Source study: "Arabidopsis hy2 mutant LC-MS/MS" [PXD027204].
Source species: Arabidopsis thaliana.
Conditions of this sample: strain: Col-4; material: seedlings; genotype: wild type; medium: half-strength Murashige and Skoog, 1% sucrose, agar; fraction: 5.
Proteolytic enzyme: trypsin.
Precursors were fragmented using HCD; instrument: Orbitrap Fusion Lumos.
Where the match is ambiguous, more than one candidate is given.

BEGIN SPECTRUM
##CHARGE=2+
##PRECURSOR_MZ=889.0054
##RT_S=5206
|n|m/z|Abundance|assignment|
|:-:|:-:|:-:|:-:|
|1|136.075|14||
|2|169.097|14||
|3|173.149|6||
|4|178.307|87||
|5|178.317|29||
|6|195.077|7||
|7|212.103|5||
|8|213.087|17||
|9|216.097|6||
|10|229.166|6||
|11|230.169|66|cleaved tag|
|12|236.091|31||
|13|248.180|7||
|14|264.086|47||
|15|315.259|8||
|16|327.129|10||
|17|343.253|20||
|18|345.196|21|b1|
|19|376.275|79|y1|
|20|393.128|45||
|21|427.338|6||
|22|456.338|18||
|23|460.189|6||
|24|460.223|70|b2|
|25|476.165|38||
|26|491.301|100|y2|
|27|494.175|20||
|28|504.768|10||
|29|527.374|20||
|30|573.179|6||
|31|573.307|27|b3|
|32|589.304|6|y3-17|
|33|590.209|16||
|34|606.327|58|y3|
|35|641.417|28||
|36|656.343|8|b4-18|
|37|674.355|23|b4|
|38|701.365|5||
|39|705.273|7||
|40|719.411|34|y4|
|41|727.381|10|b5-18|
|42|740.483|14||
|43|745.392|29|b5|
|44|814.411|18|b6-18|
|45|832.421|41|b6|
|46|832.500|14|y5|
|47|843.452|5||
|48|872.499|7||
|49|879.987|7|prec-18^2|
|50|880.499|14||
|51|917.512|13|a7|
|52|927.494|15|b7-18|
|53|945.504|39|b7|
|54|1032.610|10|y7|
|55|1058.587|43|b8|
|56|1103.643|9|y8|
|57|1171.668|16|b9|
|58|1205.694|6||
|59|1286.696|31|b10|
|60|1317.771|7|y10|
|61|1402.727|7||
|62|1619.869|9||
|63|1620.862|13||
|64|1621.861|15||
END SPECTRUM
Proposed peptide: [TMT6plex]-DDLTASLILN[Deamidated]DK[TMT6plex]
How sure: near certain, 99%
Mods: a TMT 6/10/11-plex tag on the N-terminus, deamidation on N10 and a TMT 6/10/11-plex tag on K12
Formula: C72[13C]8H135N15[15N]2O27
Matched intensity: 56%
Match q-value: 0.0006
Neutral mass: 1775.996 Da